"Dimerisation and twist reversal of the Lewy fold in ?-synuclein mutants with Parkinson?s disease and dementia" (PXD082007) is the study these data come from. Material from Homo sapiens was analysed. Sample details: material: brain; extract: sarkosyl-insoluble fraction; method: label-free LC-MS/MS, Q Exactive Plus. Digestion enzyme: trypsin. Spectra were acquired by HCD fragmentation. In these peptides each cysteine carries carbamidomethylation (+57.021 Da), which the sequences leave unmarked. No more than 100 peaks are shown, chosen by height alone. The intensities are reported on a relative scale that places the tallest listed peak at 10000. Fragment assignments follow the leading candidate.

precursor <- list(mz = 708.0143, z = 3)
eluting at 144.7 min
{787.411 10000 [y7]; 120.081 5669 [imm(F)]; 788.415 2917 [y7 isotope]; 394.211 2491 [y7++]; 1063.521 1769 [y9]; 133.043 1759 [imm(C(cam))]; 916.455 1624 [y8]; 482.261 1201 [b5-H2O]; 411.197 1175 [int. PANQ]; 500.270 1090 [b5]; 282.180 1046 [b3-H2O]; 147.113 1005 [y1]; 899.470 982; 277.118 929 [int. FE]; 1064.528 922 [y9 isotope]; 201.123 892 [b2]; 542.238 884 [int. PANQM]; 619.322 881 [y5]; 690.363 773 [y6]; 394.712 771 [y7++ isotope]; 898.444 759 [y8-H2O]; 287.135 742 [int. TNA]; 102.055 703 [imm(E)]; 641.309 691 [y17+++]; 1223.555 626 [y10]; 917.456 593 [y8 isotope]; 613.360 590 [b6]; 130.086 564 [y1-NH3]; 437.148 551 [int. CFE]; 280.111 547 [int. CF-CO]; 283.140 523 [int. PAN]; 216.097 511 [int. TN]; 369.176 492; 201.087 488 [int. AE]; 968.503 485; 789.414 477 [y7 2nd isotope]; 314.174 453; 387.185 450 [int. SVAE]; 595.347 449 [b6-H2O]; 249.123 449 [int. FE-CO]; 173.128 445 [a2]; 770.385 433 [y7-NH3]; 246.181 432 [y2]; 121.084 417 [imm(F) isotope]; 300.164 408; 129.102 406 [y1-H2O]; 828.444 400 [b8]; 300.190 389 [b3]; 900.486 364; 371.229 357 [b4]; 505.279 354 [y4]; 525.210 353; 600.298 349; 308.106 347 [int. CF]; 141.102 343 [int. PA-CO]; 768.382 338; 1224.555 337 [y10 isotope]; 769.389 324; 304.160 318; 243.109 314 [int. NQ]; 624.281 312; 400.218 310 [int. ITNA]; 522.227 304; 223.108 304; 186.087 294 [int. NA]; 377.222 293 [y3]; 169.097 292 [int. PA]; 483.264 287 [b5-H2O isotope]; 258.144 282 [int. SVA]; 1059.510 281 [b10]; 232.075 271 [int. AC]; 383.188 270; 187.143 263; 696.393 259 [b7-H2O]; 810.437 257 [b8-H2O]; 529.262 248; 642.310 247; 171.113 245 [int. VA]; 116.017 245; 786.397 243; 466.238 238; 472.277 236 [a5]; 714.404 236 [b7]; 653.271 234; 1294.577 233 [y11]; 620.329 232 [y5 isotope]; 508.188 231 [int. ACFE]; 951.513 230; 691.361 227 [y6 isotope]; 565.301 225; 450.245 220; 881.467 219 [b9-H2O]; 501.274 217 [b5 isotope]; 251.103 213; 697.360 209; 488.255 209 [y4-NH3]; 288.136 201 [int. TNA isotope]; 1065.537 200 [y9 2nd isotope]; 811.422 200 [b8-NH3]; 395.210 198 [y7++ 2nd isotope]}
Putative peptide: LSVAEITNACFEPANQMVK (prob. 0.99)
Intensity explained: 87%
Bond coverage: 17 of 18
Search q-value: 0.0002
Precursor neutral mass: 2121.021 Da